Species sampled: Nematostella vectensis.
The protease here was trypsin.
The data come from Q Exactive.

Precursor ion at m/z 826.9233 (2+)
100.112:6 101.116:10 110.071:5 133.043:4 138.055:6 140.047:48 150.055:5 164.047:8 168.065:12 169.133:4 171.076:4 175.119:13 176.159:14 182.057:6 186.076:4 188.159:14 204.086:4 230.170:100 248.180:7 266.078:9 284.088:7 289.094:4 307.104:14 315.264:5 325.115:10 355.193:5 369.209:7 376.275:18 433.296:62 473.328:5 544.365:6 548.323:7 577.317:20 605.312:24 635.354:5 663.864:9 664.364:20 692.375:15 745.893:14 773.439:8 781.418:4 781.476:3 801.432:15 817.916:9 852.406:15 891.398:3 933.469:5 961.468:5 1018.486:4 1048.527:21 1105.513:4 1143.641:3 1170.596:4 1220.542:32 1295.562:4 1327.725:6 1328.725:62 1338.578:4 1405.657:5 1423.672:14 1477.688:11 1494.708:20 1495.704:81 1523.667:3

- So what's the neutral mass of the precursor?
  1651.832 Da, the result of (m/z minus 1.00728) times 2.

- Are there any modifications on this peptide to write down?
  Yes (a TMT 6/10/11-plex tag on the N-terminus, oxidation on M1, carbamidomethylation on C6 and a TMT 6/10/11-plex tag on K11).

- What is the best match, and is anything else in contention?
  [+229.1629]-M[+15.9949]LDPVC[+57.0215]GSDGK[+229.1629]
Conf.: high, 99%

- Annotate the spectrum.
  y1 +K[+229.1629] 376.275, y2 +G 433.296, y3 +D 548.323, y4 +S 635.354, y5 +G 692.375, y6 +C[+57.0215] 852.406, y8 +PV 1048.527, b3 +[+229.1629]-M[+15.9949]LD 605.312, b5 +PV 801.432, b6 +C[+57.0215] 961.468, b7 +G 1018.486, b8 +S 1105.513, b9 +D 1220.542, y7-H2O 933.469, a3 577.317, a5 773.439, precursor-H2O^2 817.916, imm(C(cam)) 133.043, cleaved tag 230.170

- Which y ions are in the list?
  y1, y2, y3, y4, y5, y6 and y8.